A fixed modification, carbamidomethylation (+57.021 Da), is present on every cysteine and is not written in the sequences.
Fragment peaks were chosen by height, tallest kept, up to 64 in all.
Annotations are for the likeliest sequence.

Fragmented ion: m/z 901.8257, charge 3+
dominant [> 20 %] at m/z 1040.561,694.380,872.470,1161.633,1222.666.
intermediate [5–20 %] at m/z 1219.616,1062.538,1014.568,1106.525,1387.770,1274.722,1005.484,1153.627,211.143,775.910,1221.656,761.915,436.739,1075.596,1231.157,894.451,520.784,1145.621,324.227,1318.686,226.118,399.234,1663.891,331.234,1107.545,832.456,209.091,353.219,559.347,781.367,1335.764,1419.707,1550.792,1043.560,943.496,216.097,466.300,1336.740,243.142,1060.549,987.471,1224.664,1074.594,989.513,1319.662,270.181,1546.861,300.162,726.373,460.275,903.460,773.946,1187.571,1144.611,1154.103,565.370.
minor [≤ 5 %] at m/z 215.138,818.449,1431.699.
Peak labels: 331.234 [y3] | 460.275 [y4] | 559.347 [y5] | 872.470 [y8] | 436.739 [y8^2] | 943.496 [y9] | 1040.561 [y10] | 520.784 [y10^2] | 1153.627 [y11] | 1231.157 [y23^2] | 243.142 [b2] | 300.162 [b3] | 399.234 [b4] | 1387.770 [b13] | 694.380 [b13^2] | 1550.792 [b14] | 775.910 [b14^2] | 1663.891 [b15] | 832.456 [b15^2] | 1144.611 [y21-NH3^2] | 1222.666 [y23-NH3^2] | 226.118 [b2-NH3] | 1043.560 [b10-NH3] | 211.143 [internal LP]
Peptide candidates:
1. NKGVQLVLDAVLDYLPAPTDVEAIK and a sodium ion in place of a proton (+21.982 Da), position not fixed by the fragments (0.40)

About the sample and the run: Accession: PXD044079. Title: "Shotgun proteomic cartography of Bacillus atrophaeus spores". Taxonomy: Bacillus atrophaeus ATCC 9372. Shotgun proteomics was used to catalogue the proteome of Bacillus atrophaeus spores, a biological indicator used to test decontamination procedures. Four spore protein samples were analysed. Sample conditions: strain: ATCC 9372; material: spores; extract: SDS-PAGE single band, trypsin digest. Digested with trypsin. MS instrument: Q Exactive HF.